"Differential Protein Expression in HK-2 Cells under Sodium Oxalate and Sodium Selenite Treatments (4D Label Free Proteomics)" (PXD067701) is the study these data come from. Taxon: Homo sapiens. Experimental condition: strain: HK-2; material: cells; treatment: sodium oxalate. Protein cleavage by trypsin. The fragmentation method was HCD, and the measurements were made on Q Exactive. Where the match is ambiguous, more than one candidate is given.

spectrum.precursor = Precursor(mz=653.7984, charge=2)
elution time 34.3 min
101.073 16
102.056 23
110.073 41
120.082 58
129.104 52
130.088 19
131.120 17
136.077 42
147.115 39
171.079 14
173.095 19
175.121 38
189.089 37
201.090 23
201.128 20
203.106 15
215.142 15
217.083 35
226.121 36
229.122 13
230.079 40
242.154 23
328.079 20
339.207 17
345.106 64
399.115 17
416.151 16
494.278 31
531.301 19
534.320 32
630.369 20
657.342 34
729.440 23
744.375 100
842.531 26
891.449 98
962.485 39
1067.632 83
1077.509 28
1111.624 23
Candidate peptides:
- DNDAFSYGYVR - 0.99
Chemical formula: C58H79N15O20 | Calculated mass: 1305.5626 Da | Precursor error: +15.0 ppm | Bond coverage: 7 of 10 | From protein: Zinc transporter 7 (SLC30A7, Q8NEW0) | Residues: 92-102 | Neutral mass: 1305.582 Da
Marked peaks: 744.38 y6, 891.45 y7, 345.11 b3, 120.08 imm. F, 136.08 imm. Y, 230.08 b2, 962.49 y8, 175.12 y1, 657.34 y5, 494.28 y4, 1077.51 y9, 328.08 b3-NH3, 399.12 b4-NH3, 416.15 b4